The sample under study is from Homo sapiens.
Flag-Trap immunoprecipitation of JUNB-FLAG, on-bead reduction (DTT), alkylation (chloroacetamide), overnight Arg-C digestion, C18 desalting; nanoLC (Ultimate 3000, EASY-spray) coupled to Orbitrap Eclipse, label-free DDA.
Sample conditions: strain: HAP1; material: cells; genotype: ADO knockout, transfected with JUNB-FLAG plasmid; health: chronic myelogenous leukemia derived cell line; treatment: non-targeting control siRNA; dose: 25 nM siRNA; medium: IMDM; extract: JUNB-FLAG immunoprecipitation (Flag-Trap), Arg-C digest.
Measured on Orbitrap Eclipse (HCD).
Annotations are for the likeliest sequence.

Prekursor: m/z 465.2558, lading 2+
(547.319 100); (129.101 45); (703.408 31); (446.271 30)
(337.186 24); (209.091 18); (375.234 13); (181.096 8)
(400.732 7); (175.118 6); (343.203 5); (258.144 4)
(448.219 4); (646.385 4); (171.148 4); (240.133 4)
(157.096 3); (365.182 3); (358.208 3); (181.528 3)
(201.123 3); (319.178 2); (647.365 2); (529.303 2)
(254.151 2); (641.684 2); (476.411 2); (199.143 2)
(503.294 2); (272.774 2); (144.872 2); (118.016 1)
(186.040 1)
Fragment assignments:
  547.319 y5+
  129.101 internal-GV-CO
  703.408 y7+
  446.271 y4+
  209.091 b2-H2O+
  375.234 y3+
  400.732 y8++
  175.118 y1+
  343.203 y7-H2O++
  258.144 internal-GVT
  646.385 y6+
  240.133 internal-GVT-H2O
  157.096 internal-GV
  365.182 b4-H2O+
  358.208 y3-NH3+
  201.123 internal-VT
  529.303 y5-H2O+
  254.151 internal-PGV
Hits: {"EPGVTASLR": "99%"}
Modified residues: none
Formula: C39H68N12O14
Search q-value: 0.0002
Residues whose order the peaks leave open: S7-L8